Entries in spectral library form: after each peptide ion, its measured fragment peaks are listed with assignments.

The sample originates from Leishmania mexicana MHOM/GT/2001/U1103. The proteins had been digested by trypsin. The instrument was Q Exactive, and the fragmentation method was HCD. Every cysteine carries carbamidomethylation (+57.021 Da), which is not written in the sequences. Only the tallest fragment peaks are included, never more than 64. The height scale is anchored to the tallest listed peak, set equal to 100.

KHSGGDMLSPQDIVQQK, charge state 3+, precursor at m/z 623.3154
> 185.092 | 54
> 187.108 | 13
> 189.087 | 58
> 195.076 | 100
> 203.103 | 23
> 213.087 | 33
> 217.081 | 66
> 224.103 | 39
> 226.119 | 67
> 227.102 | 13
> 231.124 | 32
> 243.134 | 14
> 244.093 | 26
> 244.129 | 23
> 252.098 | 35
> 257.160 | 15 (y2-H2O)
> 258.144 | 48 (y2-NH3)
> 262.140 | 89
> 266.160 | 14 (b2)
> 270.108 | 31
> 275.171 | 27 (y2)
> 299.136 | 13
> 327.130 | 64
> 333.177 | 57
> 341.145 | 79 (int(PQD))
> 346.123 | 40
> 385.220 | 35 (y3-H2O)
> 386.201 | 48 (y3-NH3)
> 403.231 | 23 (y3)
> 432.255 | 26
> 454.229 | 40 (int(PQDI))
> 478.263 | 40 (y8²⁺)
> 496.236 | 53
> 501.260 | 13
> 502.303 | 48 (y4)
> 545.337 | 23
> 564.251 | 14 (b6-H2O)
> 582.265 | 27 (b6)
> 615.381 | 25 (y5)
> 632.816 | 13
> 658.423 | 54
> 668.341 | 43
> 669.330 | 14
> 713.297 | 74 (b7)
> 725.851 | 40
> 730.407 | 71 (y6)
> 787.469 | 65
> 818.392 | 31
> 826.390 | 30 (b8)
> 835.423 | 28
> 841.444 | 33 (y7-NH3)
> 842.394 | 33
> 858.463 | 37 (y7)
> 895.410 | 29 (b9-H2O)
> 900.561 | 45
> 913.414 | 49 (b9)
> 955.508 | 47 (y8)
> 975.510 | 24
> 1027.461 | 43
> 1029.595 | 40
> 1118.542 | 14
> 1189.560 | 27
> 1304.595 | 31
> 1346.639 | 13
Est. probability: 0.99

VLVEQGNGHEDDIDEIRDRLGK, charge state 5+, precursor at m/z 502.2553
> 185.165 | 100 (a2)
> 195.088 | 7 (int(GH))
> 201.123 | 38 (int(VE-CO))
> 213.160 | 46 (b2)
> 223.071 | 7
> 229.118 | 17 (int(VE))
> 240.098 | 14
> 249.160 | 25
> 277.155 | 7
> 321.130 | 7
> 345.224 | 6
> 349.120 | 6
> 365.221 | 11
> 366.146 | 6
> 420.753 | 7 (y7-NH3²⁺)
> 429.269 | 27 (y7²⁺)
> 429.746 | 12
> 432.162 | 7
> 449.186 | 8
> 473.319 | 19 (y4)
> 477.185 | 6
> 487.257 | 6
> 493.790 | 31 (y8²⁺)
> 499.299 | 20
> 543.798 | 13
> 551.304 | 19 (y9²⁺)
> 570.950 | 11 (y14³⁺)
> 590.290 | 7
> 599.335 | 9 (y10-NH3²⁺)
> 601.314 | 8
> 607.846 | 24 (y10²⁺)
> 611.273 | 9
> 613.343 | 10
> 616.620 | 9
> 635.626 | 8
> 641.292 | 17
> 646.979 | 11 (y17³⁺)
> 658.818 | 9
> 665.361 | 16 (y11²⁺)
> 677.323 | 13
> 677.987 | 8
> 678.318 | 23
> 683.663 | 7
> 683.991 | 34
> 684.317 | 21
> 714.353 | 8 (y12-NH3²⁺)
> 721.000 | 15
> 721.347 | 9
> 722.874 | 26 (y12²⁺)
> 723.354 | 21
> 726.427 | 23
> 726.678 | 14
> 727.434 | 26
> 748.368 | 7
> 778.387 | 9 (y13-H2O²⁺)
> 778.885 | 11 (y13-NH3²⁺)
> 787.394 | 37 (y13²⁺)
> 792.372 | 6
> 836.276 | 9
> 855.919 | 6 (y14²⁺)
> 856.419 | 11 (y14²⁺ iso1)
> 884.436 | 13 (y15²⁺)
> 969.965 | 12 (y17²⁺)
> 1084.568 | 6 (y9-NH3)
Est. probability: 0.99

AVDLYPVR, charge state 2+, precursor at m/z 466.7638
> 183.113 | 4
> 185.092 | 3
> 185.128 | 5
> 185.165 | 3
> 197.128 | 13 (int(PV))
> 199.180 | 3
> 201.123 | 24 (int(DL-CO))
> 214.155 | 5
> 215.103 | 6 (int(VD))
> 215.138 | 3
> 216.134 | 4
> 225.098 | 5
> 228.134 | 2
> 229.118 | 11 (int(DL))
> 233.094 | 4
> 234.144 | 15
> 235.082 | 3
> 236.066 | 4
> 245.128 | 3
> 248.160 | 4
> 249.159 | 4
> 250.118 | 5
> 251.149 | 3
> 253.093 | 17
> 255.145 | 3
> 257.162 | 5 (y2-NH3)
> 258.108 | 3
> 261.123 | 3 (int(YP))
> 266.161 | 4
> 267.116 | 6
> 274.187 | 2 (y2)
> 278.153 | 5
> 285.134 | 3
> 286.139 | 31 (b3)
> 294.180 | 3
> 311.207 | 4
> 314.170 | 3
> 341.220 | 3
> 353.231 | 3 (y3-H2O)
> 354.213 | 46 (y3-NH3)
> 357.177 | 4
> 371.240 | 47 (y3)
> 376.187 | 4
> 389.188 | 2
> 392.180 | 3 (int(DLY))
> 397.208 | 9
> 398.217 | 7
> 432.281 | 3
> 503.294 | 10
> 517.280 | 10 (y4-NH3)
> 518.217 | 3
> 528.253 | 8
> 534.303 | 49 (y4)
> 618.318 | 7
> 634.324 | 4
> 641.334 | 3 (b6-H2O)
> 647.387 | 60 (y5)
> 674.415 | 3
> 731.404 | 12
> 744.397 | 3 (y6-H2O)
> 745.389 | 5 (y6-NH3)
> 747.423 | 3
> 756.367 | 3
> 762.414 | 100 (y6)
Est. probability: 0.99